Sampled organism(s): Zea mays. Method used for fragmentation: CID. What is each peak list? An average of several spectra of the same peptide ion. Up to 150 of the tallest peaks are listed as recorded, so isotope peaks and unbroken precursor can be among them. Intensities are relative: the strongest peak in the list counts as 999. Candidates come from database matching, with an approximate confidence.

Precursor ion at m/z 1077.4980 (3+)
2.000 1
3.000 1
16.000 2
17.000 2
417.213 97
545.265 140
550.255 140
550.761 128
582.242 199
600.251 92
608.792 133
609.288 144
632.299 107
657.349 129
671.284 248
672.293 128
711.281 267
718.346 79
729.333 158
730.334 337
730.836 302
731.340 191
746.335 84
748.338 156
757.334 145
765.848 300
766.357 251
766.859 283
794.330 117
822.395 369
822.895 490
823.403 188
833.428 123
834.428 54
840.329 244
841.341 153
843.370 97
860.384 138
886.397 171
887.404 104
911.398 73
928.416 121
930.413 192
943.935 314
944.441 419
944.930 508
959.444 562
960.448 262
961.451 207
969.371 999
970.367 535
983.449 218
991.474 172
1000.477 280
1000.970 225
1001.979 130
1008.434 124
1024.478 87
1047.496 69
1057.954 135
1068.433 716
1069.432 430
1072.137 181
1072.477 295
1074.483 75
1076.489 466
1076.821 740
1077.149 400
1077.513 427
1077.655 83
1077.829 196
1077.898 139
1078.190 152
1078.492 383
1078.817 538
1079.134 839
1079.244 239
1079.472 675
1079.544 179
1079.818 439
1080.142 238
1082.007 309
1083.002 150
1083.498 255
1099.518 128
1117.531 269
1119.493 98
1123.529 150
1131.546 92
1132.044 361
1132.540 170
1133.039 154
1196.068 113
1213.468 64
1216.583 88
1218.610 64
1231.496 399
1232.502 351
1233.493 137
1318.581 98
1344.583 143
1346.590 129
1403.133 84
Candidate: M[+15.9949]VAVQSNNVSAVNEALNELYVEEEDYER
How sure: firm
Other possibilities: none close
Explained intensity: 30%
Residues whose order the peaks leave open: M1-V4, S10-A11, N13-E14, A15-L16, N17-E18, D25-R28
Ion assignments: {"417.213": "b4", "545.265": "b5", "582.242": "y4", "632.299": "b6", "711.281": "y5", "718.346": "a7", "746.335": "b7", "794.330": "y12 2+", "840.329": "y6", "841.341": "y6 isotope", "843.370": "b8-NH3", "860.384": "b8", "886.397": "y14 2+", "959.444": "b9", "960.448": "b9 isotope", "961.451": "b9 2nd isotope", "969.371": "y7", "970.367": "y7 isotope", "1068.433": "y8", "1069.432": "y8 isotope", "1099.518": "b11-H2O", "1117.531": "b11", "1213.468": "y9-H2O", "1216.583": "b12", "1231.496": "y9", "1232.502": "y9 isotope", "1233.493": "y9 2nd isotope", "1344.583": "y10"}